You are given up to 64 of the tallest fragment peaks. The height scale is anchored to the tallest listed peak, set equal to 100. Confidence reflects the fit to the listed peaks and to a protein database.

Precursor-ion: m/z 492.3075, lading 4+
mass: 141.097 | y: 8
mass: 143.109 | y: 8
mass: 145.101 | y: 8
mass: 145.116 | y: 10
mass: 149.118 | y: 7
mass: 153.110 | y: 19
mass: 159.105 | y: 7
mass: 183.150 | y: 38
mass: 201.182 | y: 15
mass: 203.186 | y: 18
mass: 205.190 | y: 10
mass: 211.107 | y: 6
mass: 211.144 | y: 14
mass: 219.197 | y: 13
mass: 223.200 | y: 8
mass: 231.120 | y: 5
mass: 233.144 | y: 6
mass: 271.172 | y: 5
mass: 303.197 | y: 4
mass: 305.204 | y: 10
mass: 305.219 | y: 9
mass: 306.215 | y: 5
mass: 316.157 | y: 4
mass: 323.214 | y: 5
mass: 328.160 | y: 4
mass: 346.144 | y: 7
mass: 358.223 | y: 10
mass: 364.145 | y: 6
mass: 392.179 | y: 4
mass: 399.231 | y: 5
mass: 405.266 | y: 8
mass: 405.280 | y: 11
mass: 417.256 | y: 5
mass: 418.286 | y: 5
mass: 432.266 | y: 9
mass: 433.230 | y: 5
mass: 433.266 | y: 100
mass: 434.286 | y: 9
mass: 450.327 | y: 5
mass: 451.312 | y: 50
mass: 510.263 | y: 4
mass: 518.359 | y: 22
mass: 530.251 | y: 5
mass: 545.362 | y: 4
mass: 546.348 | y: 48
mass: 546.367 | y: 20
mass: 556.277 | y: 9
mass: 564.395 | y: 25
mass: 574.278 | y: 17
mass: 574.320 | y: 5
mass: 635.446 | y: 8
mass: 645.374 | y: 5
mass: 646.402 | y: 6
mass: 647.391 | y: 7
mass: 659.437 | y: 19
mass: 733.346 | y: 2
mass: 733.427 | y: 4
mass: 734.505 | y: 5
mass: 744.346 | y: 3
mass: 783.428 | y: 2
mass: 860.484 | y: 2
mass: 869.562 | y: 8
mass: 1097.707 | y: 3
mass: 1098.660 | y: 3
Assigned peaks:
ion	m/z
b1+	433.27
y1+	451.31
b2+	546.35
y2+	564.40
a2+	518.36
b3+	659.44
int. PIFTD	574.28
y1-NH3+	434.29
a1+	405.27
b5+	869.56
int. FTD	364.15
y4+	734.51
Peptide: (+304.21)-QLIPIFTDVALK(+304.21), probability 99%
Modifications: an iTRAQ 8-plex tag on the N-terminus and an iTRAQ 8-plex tag on K12
Calculated mass: 1965.2124 Da
Error: -5.8 ppm
Explained intensity: 44%
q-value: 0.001
Protein's organism: Felis catus
Neutral mass: 1965.201 Da
Residues the ladder does not order: P4-I5, F6-D8, V9-A10

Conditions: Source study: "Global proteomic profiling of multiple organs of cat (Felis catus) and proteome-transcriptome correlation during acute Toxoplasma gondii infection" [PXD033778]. The analysed material came from Felis catus. Sample details: time: 7 days post-infection. Digestion of the proteins employed trypsin. Which instrument? TripleTOF 5600.